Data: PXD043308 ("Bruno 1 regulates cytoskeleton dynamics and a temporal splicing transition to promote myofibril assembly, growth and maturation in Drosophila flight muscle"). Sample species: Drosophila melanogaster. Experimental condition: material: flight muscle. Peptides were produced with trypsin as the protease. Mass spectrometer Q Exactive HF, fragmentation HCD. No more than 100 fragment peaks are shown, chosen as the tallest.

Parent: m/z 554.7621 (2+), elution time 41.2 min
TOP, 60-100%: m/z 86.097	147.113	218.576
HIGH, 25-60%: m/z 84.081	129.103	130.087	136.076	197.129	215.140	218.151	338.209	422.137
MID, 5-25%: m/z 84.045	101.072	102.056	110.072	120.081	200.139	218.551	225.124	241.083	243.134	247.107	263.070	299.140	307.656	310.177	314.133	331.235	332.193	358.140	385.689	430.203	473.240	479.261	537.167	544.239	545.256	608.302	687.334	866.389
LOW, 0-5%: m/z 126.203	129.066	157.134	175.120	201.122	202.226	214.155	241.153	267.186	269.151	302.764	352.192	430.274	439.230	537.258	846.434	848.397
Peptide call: EIEEEFNAK [almost certain]
Calculated monoisotopic mass: 1107.5084 Da; Precursor error: +1.1 ppm; Explained intensity: 46%; Backbone bonds with an ion: 6 of 8; Precursor neutral mass: 1107.510 Da; Residues whose order the peaks leave open: E1-I2
Peak labels: 84.05 is Imm-E-H2O, 84.08 is Imm-K-NH3, 86.10 is Imm-L/I, 102.06 is a1, 120.08 is Imm-F, 129.10 is y1-H2O, 130.09 is y1-NH3, 147.11 is y1, 200.14 is y2-H2O, 201.12 is y2-NH3, 215.14 is a2, 218.15 is y2, 225.12 is b2-H2O, 243.13 is b2, 332.19 is y3, 479.26 is y4, 608.30 is y5, 866.39 is y7